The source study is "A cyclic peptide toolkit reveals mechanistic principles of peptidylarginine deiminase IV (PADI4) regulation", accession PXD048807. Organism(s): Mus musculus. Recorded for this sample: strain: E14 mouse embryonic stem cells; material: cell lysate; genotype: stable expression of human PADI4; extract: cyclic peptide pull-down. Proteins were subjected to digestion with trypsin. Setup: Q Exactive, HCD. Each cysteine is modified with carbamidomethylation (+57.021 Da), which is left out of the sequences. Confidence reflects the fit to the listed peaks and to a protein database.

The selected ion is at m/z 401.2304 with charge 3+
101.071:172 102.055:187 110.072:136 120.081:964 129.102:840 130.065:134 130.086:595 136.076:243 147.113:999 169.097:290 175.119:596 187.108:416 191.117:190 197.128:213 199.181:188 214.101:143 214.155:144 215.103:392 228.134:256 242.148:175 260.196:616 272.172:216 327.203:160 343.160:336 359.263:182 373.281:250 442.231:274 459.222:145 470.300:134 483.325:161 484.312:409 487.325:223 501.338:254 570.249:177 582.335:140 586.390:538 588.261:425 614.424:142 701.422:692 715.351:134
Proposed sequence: KQDSEIQILK (confidence 99%)
Modifications: none
Theoretical neutral mass: 1200.6714 Da
Matched intensity: 49%
Backbone bonds with an ion: 6 of 9
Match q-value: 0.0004
Source protein: Nuclear valosin-containing protein-like (Nvl, Q9DBY8)
Residues: 198-207
Taxon: Mus musculus
Order not shown by the fragments: K1-S4
Labelled peaks: 147.113: y1; 260.196: y2; 373.281: y3; 501.338: y4; 614.424: y5; 459.222: b4; 588.261: b5; 129.102: y1-18; 130.086: y1-17; 483.325: y4-18; 484.312: y4-17; 120.081: b2-18(2+); 570.249: b5-18; 101.071: Q immonium; 102.055: E immonium